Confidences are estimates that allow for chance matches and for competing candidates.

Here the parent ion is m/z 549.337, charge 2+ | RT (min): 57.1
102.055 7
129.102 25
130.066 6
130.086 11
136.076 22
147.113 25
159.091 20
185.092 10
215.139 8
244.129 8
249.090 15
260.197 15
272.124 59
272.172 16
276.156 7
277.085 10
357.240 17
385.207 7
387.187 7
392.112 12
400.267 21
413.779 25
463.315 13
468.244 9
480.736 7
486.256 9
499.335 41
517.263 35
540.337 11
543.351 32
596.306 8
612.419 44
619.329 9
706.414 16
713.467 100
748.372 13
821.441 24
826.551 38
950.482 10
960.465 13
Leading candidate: GDVLTLVKPR
Chance of being right: 99%
Modifications: none
Chemical formula: C49H88N14O14
Calculated monoisotopic mass: 1096.6604 Da
Cleavages seen: 7 of 9
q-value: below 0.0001
Neutral mass: 1096.659 Da
Order not shown by the fragments: G1-D2, P9-R10
What each peak is: 272.17 y2, 400.27 y3, 499.34 y4, 612.42 y5, 713.47 y6, 357.24 y6++, 826.55 y7, 413.78 y7++, 463.32 y8++, 272.12 b3, 385.21 b4, 486.26 b5, 468.24 b5-H2O, 244.13 a3, 540.34 parent-H2O++, 215.14 LT internal
Likely interfering peptide: M[Oxidation]EDYPSVLK (2+, m/z 549.26): 147.11 y1, 260.20 y2, 277.09 b2, 392.11 b3, 543.35 y5, 706.41 y6, 821.44 y7, 950.48 y8

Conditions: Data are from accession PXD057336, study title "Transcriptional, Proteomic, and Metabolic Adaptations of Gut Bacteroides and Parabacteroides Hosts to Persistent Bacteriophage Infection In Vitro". The digest was prepared with trypsin. Instrument: Orbitrap Exploris 480; fragmentation: HCD.